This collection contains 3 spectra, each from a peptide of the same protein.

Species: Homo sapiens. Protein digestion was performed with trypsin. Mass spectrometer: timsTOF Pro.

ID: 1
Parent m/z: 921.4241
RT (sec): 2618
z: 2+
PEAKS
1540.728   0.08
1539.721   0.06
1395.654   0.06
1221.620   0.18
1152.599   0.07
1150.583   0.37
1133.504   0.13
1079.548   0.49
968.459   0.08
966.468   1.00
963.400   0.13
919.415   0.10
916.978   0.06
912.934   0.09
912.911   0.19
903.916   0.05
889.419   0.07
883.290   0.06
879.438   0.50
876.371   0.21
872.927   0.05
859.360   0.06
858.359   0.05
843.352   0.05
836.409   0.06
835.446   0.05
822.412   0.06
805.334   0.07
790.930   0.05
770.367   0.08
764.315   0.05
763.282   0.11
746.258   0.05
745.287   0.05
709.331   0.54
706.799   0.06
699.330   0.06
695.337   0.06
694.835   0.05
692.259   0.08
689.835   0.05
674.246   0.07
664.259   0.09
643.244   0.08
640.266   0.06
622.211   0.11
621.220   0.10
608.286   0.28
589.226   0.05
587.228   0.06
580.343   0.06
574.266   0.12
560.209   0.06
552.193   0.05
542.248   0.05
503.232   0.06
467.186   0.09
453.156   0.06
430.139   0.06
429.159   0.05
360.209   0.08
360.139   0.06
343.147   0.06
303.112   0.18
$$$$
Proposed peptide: C[Propionamide]QGSC[Propionamide]AALSGLTGC[Propionamide]TTR (0.99)
Labelled peaks: 608.286: y5 | 709.331: y6 | 822.412: y7 | 879.438: y8 | 966.468: y9 | 1079.548: y10 | 1150.583: y11 | 1221.620: y12 | 1395.654: y13 | 1539.721: y15 | 770.367: y15^2 | 303.112: b2 | 360.139: b3 | 621.220: b5 | 692.259: b6 | 763.282: b7 | 876.371: b8 | 963.400: b9 | 1133.504: b11 | 689.835: y13-NH3^2 | 429.159: b4-H2O | 430.139: b4-NH3 | 674.246: b6-H2O | 745.287: b7-H2O | 746.258: b7-NH3 | 858.359: b8-H2O | 859.360: b8-NH3 | 664.259: a6 | 912.911: p-NH3^2 | 1540.728: y15 13C

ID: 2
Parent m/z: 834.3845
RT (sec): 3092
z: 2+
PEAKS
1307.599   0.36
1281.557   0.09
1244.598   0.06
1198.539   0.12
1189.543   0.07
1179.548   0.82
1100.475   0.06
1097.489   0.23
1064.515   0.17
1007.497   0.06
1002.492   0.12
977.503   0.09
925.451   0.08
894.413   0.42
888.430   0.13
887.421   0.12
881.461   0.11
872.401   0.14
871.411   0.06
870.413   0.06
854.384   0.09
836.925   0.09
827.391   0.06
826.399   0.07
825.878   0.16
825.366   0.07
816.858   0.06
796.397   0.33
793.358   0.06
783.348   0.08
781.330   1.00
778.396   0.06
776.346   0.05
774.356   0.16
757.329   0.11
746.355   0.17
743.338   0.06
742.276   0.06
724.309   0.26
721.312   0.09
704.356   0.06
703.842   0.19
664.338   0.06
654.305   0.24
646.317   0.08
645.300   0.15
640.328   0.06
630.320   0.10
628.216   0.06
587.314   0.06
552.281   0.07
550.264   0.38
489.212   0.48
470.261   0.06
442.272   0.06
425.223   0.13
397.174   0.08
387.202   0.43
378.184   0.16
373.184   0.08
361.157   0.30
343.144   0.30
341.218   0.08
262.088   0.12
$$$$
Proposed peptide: C[Propionamide]SVQN[Deamidated]GLLGC[Propionamide]YPDR (0.99)
Labelled peaks: 387.202: y3 | 550.264: y4 | 724.309: y5 | 781.330: y6 | 894.413: y7 | 1007.497: y8 | 1064.515: y9 | 1179.548: y10 | 1307.599: y11 | 654.305: y11^2 | 703.842: y12^2 | 262.088: b2 | 361.157: b3 | 489.212: b4 | 774.356: b7 | 887.421: b8 | 1281.557: b11 | 645.300: y11-H2O^2 | 343.144: b3-H2O | 757.329: b7-NH3 | 870.413: b8-NH3 | 1100.475: b10-H2O | 746.355: a7 | 825.366: p-H2O^2 | 825.878: p-NH3^2 | 341.218: internal GLLG | 871.411: b8-NH3 13C | 888.430: b8 13C

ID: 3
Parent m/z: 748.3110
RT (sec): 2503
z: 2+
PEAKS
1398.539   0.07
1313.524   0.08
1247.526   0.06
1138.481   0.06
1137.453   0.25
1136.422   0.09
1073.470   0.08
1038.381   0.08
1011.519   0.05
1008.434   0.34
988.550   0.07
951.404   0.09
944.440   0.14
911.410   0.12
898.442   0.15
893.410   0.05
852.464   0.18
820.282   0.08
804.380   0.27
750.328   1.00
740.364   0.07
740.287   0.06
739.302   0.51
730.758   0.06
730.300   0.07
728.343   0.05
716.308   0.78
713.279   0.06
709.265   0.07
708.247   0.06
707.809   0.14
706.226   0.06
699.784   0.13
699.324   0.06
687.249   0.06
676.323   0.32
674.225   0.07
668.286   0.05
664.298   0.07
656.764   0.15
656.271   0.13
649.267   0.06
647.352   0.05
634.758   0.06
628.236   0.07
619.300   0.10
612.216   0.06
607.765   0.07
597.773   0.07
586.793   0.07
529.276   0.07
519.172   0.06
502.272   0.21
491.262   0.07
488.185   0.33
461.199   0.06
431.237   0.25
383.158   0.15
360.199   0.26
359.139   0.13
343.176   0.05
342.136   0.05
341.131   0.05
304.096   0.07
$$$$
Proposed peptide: PSC[Propionamide]EGM[Oxidation]QC[Propionamide]AAGQR (0.99)
Labelled peaks: 360.199: y3 | 431.237: y4 | 502.272: y5 | 676.323: y6 | 804.380: y7 | 951.404: y8 | 1008.434: y9 | 656.271: y11^2 | 1398.539: y12 | 699.784: y12^2 | 359.139: b3 | 488.185: b4 | 820.282: b7 | 1136.422: b10 | 343.176: y3-NH3 | 944.440: y9-CH4SO | 1247.526: y11-CH4SO | 341.131: b3-H2O | 674.225: b6-H2O | 716.308: p-CH4SO^2 | 739.302: p-H2O^2

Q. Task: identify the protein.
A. IgGFc-binding protein (FCGBP, Q9Y6R7).